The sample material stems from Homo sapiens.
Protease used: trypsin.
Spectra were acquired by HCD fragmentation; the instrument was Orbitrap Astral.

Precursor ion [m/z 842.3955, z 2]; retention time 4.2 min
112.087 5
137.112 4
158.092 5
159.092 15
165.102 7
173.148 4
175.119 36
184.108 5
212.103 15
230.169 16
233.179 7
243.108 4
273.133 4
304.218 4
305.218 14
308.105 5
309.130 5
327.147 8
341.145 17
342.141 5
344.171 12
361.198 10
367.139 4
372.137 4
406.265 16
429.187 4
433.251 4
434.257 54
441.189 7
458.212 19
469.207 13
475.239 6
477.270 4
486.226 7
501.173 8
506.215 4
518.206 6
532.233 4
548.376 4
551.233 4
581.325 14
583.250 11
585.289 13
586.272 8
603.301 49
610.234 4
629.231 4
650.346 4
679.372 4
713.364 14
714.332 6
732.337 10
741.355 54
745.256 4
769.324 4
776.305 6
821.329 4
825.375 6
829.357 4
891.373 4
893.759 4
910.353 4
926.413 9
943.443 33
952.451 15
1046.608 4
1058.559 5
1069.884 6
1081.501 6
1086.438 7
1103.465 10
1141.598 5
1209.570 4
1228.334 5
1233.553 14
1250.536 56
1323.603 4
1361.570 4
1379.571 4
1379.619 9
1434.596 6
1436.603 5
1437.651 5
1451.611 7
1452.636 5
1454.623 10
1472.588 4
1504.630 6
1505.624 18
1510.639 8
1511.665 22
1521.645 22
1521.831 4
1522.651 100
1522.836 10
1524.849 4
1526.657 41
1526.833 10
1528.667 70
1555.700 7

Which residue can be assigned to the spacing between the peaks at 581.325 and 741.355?
The gap amounts to 160.030; the matching residue is cysteine (C) with carbamidomethylation at residue mass 160.031.

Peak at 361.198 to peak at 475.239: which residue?
Gap 114.041: asparagine (N), residue mass 114.043.

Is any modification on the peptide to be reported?
Yes, specifically a TMTpro tag on the N-terminus and carbamidomethylation on C3.

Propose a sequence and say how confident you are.
1. (tmtpro)-EFC(cam)PNEQNWR (confidence 99%)

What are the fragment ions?
112.087 imm. R-NH3, 158.092 y1-NH3, 159.092 imm. W, 175.119 y1, 184.108 internal PN-CO, 212.103 internal PN, 243.108 internal QN, 308.105 internal FC(cam), 341.145 internal PNE, 344.171 y2-NH3, 361.198 y2, 406.265 a1, 429.187 internal QNW, 434.257 b1, 458.212 y3-NH3, 469.207 internal PNEQ, 475.239 y3, 501.173 internal C(cam)PNE, 581.325 b2, 583.250 internal PNEQN, 585.289 y4-H2O, 586.272 y4-NH3, 603.301 y4, 713.364 a3, 714.332 y5-H2O, 732.337 y5, 741.355 b3, 769.324 internal PNEQNW, 829.357 y6-NH3, 926.413 y7-NH3, 943.443 y7, 952.451 b5, 1081.501 b6, 1086.438 y8-NH3, 1103.465 y8, 1209.570 b7, 1250.536 y9, 1323.603 b8

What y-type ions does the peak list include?
y1, y2, y3, y4, y5, y7, y8 and y9.

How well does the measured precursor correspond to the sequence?
m/z calculated: 842.3971. Resulting error: -1.9 ppm.

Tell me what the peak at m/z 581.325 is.
The peak at m/z 581.325 belongs to b2, i.e. the first 2 residues (EF), charge 1+.